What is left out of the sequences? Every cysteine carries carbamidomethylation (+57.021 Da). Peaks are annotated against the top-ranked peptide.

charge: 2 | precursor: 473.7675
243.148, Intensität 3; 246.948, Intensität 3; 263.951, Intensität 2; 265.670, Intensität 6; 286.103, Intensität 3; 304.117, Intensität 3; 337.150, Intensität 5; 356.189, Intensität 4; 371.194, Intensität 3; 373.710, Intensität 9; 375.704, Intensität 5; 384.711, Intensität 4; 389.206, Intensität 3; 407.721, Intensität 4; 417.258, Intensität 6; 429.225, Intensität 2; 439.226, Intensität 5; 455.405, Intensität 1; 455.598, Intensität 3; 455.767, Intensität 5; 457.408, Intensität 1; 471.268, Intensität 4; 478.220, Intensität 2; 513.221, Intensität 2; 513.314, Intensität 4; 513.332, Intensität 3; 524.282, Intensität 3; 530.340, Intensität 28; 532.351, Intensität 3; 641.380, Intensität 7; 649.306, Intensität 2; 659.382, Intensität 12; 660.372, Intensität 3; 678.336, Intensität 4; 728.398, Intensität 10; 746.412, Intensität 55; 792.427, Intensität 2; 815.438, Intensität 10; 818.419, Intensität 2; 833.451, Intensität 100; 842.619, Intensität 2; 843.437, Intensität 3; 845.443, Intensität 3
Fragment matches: {"y3": 417.258, "y4": 530.340, "y4 2+": 265.670, "y5": 659.382, "y6": 746.412, "y6 2+": 373.710, "y7": 833.451, "y4-NH3": 513.314, "y5-H2O": 641.380, "y6-H2O": 728.398, "y7-H2O": 815.438}
ID: LSSEINKR
Assignment confidence: 0.99
Molecular formula: C39H71N13O14
Calculated monoisotopic mass: 945.5243 Da
Bonds covered: 5 of 7
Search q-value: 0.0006
Stretches of unproven order: N6-R8

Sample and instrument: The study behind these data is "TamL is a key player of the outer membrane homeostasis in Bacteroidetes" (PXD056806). Sample from Flavobacterium johnsoniae. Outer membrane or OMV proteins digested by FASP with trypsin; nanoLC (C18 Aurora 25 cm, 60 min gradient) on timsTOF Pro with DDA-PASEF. The proteins were cleaved with trypsin. These spectra were measured on timsTOF Pro.